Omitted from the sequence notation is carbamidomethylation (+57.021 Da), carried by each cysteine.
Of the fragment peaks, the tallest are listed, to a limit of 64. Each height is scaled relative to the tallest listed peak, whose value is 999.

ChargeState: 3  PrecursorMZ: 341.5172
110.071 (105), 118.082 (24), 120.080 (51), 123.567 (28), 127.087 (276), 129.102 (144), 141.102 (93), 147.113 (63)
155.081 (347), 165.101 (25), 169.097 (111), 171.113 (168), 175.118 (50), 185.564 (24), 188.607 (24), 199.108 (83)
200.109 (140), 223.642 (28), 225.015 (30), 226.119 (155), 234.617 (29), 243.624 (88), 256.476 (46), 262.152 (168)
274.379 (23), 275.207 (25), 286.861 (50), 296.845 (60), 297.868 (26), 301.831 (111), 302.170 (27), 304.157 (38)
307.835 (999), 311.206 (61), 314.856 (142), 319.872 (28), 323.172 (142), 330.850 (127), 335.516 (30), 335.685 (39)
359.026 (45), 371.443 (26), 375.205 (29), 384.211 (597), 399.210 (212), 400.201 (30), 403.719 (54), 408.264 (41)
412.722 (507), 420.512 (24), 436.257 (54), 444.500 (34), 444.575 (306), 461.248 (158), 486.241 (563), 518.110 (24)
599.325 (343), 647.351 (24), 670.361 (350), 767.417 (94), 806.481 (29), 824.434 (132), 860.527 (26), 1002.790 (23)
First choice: TPGPALSHSR (near certain)
Mods: none
Molecular formula: C43H71N15O14
Calculated monoisotopic mass: 1021.5305 Da
Error: -0.7 ppm
Intensity explained: 77%
Backbone bonds with an ion: 9 of 9
Taxon: Homo sapiens
Ions assigned: y9+++ = 307.835, y7++ = 384.211, y4 = 486.241, y8++ = 412.722, y6 = 670.361, int PG = 155.081, y5 = 599.325, int PG-CO = 127.087, y3 = 399.210, y2 = 262.152, a2 = 171.113, y9++ = 461.248, int GPA = 226.119, int PGPA = 323.172, y3++ = 200.109, y8 = 824.434, int PA = 169.097, H immonium = 110.071, y7 = 767.417, int PA-CO = 141.102, y4++ = 243.624, b2 = 199.108, int PGPAL = 436.257, y8-H2O++ = 403.719, y1 = 175.118, y7+++ = 256.476, y6++ = 335.685, precursor-H2O+++ = 335.516, y4-H2O++ = 234.617, y7-H2O++ = 375.205

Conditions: Taxon: Homo sapiens. Fragmentation was done with HCD.